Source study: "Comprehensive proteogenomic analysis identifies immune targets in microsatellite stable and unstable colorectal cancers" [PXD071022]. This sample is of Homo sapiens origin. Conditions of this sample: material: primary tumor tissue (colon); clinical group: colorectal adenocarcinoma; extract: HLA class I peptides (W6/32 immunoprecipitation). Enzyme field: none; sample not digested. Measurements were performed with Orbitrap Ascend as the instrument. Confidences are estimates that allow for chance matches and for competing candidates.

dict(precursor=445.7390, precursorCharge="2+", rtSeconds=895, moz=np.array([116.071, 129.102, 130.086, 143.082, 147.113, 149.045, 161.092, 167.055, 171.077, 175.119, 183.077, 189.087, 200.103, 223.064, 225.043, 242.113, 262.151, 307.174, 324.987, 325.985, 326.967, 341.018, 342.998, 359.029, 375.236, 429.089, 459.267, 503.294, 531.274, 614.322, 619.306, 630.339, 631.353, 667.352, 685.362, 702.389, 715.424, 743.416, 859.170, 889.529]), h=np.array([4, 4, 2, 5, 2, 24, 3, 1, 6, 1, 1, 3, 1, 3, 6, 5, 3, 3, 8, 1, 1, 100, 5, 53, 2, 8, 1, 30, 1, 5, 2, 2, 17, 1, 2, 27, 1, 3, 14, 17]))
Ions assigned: y1 +R at 175.12, y2 +S at 262.15, y3 +I at 375.24, y5 +GA at 503.29, y6 +Q at 631.35, y7 +A at 702.39, b2 +ST at 189.09, y6-17 at 614.32, y6-18^2+ at 307.17, y7-17 at 685.36, b2-18 at 171.08, b3-18 at 242.11, a2 at 161.09
Assignment: STAQGAISR
Certainty: very high, 99%
Measured neutral mass: 889.463 Da